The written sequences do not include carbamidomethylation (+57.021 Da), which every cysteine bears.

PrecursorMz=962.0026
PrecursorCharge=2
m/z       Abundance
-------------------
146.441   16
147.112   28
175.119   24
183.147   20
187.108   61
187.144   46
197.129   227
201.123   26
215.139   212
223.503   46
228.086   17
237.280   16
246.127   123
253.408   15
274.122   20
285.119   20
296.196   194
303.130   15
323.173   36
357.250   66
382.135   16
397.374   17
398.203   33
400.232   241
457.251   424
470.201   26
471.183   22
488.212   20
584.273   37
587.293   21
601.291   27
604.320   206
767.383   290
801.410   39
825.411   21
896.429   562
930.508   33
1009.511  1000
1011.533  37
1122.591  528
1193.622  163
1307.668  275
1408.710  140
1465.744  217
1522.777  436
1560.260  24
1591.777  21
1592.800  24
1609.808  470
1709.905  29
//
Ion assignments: y1 = 175.119, internal-VS = 187.108, a2 = 187.144, b2-H2O = 197.129, internal-TV = 201.123, b2 = 215.139, b3-H2O = 296.196, internal-SGGT = 303.130, y4 = 400.232, y5 = 457.251, y6-NH3 = 587.293, y6 = 604.320, y7 = 767.383, b9 = 801.410, y8 = 896.429, y9 = 1009.511, y10 = 1122.591, y11 = 1193.622, y12 = 1307.668, y13 = 1408.710, y14 = 1465.744, y15 = 1522.777, y16-H2O = 1591.777, y16 = 1609.808
Putative IDs:
1. LTVSGGTNAIIEYFGPGAR (0.99)
PTMs: none; Molecular formula: C86H135N23O27; Calculated monoisotopic mass: 1921.9898 Da; Mass error: +0.5 ppm; Matched intensity: 88%; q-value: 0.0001; From protein: Aconitate hydratase (aco, A0A060HP07)

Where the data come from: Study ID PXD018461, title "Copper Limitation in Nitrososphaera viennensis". The sample material stems from Nitrososphaera viennensis EN76. Conditions of this sample: strain: EN76; material: cells; treatment: copper limitation (TETA chelator); time: 13 days; extract: TRIzol protein extract. Digest: trypsin. Source instrument: Q Exactive Plus. Fragment m/z values are singly charged equivalents where a charge could be assigned, and as recorded otherwise.